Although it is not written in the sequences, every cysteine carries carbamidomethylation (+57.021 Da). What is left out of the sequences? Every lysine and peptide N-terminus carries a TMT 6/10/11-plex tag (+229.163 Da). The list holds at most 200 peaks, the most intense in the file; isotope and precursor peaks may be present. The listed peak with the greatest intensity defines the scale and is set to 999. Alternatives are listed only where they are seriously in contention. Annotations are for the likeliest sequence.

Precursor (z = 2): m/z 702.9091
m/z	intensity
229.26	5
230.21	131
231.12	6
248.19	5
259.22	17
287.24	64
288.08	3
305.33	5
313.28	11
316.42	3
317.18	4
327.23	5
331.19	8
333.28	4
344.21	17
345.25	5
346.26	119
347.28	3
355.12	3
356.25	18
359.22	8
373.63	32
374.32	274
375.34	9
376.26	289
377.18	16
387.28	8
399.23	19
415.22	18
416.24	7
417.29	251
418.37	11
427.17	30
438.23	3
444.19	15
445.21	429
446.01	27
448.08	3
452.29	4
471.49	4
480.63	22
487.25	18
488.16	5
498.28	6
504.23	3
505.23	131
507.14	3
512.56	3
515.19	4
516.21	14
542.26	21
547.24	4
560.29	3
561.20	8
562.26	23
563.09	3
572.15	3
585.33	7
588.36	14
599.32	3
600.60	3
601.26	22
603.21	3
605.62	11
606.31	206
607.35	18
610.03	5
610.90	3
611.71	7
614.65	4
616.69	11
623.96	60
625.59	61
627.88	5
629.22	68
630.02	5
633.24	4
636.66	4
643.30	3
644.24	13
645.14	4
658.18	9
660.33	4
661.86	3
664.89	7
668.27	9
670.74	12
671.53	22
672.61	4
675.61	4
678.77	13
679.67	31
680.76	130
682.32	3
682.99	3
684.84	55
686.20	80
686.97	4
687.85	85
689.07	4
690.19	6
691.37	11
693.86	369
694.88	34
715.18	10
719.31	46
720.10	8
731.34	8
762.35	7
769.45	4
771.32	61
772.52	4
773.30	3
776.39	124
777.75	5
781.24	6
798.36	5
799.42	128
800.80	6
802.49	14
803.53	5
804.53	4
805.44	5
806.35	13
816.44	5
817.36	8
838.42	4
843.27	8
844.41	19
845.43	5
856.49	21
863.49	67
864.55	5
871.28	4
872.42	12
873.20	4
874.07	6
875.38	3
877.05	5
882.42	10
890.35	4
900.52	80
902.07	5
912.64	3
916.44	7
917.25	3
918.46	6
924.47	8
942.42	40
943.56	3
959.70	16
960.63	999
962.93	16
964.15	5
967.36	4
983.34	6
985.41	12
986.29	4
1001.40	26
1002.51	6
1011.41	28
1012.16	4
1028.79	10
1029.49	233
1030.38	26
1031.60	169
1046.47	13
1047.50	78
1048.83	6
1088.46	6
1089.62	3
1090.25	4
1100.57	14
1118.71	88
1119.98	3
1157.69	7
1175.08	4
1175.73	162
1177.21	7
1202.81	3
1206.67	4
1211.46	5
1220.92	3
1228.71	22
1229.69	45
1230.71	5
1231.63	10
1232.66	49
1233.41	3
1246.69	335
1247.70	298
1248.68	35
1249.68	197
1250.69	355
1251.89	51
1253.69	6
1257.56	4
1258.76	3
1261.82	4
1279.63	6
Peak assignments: 376.26 [y1 +K]; 505.23 [y2 +E]; 606.31 [y3 +T]; 719.31 [y4 +L]; 776.39 [y5 +G]; 863.49 [y6 +S]; 960.63 [y7 +P]; 1031.60 [y8 +A]; 1118.71 [y9 +S]; 287.24 [b1 +G]; 374.32 [b2 +S]; 445.21 [b3 +A]; 542.26 [b4 +P]; 629.22 [b5 +S]; 686.20 [b6 +G]; 799.42 [b7 +L]; 900.52 [b8 +T]; 1029.49 [b9 +E]; 942.42 [y7-H2O]; 427.17 [b3-H2O]; 1011.41 [b9-H2O]; 346.26 [a2]; 417.29 [a3]; 601.26 [a5]; 693.86 [prec-H2O^2+]; 375.34 [b2 M+1]; 377.18 [y1 M+1]; 607.35 [y3 M+1]; 630.02 [b5 M+1]; 864.55 [y6 M+1]; 943.56 [y7-H2O M+1]; 1030.38 [b9 M+1]
Top hit: GSAPSGLTEK (99%)
PTMs: only the fixed ones
Calculated mass: 1403.8026 Da
Mass error: +0.8 ppm
Explained intensity: 57%
From protein: Ion-transporting P-type ATPase (PAPYR_761, A0ABQ8UUE7)
Location: 998-1007
Protein's organism: Paratrimastix pyriformis

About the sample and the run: The specimen is from Paratrimastix pyriformis. Experimental condition: material: cells; tmt channels: differential centrifugation subcellular fractions (LOPIT). Protein cleavage by trypsin. Tandem mass spectra were obtained on Orbitrap Fusion by means of CID fragmentation. Fragment tolerance: 0.5 m/z.